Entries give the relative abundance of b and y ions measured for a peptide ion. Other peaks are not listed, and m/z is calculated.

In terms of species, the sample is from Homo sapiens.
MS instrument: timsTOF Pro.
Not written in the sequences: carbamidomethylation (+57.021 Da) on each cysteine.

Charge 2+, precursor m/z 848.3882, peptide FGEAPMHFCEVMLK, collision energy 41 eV
(260.197, 378) y2
(334.140, 797) b3
(391.237, 1000) y3
(405.177, 487) b4
(490.306, 1000) y4
(502.230, 297) b5
(619.348, 378) y5
(633.270, 406) b6
(770.329, 473) b7
(779.379, 324) y6
(917.397, 297) b8
(1063.506, 392) y8
(1077.428, 351) b9
(1206.471, 473) b10
(1291.600, 284) y10

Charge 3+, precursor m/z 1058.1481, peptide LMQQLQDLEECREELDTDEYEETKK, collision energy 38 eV
(373.190, 526) b3
(614.333, 423) b5
(797.404, 124) y6
(857.419, 268) b7
(958.448, 587) b15++
(1037.449, 1000) y16++
(1066.485, 443) b17++
(1336.598, 887) y21++
(1400.627, 433) y22++

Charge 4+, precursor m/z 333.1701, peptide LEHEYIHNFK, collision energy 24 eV
(255.121, 833) b4++
(273.145, 849) y4++
(294.181, 1000) y2
(380.193, 591) b3
(393.195, 712) b6++
(408.224, 803) y3
(544.270, 682) y8++
(545.283, 758) y4
(658.367, 697) y5
(672.299, 758) b5
(821.430, 424) y6

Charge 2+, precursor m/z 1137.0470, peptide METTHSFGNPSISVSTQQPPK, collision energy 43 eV
(341.218, 1000) y3
(687.277, 750) b6
(698.383, 428) y6
(834.345, 946) b7
(1302.578, 447) b12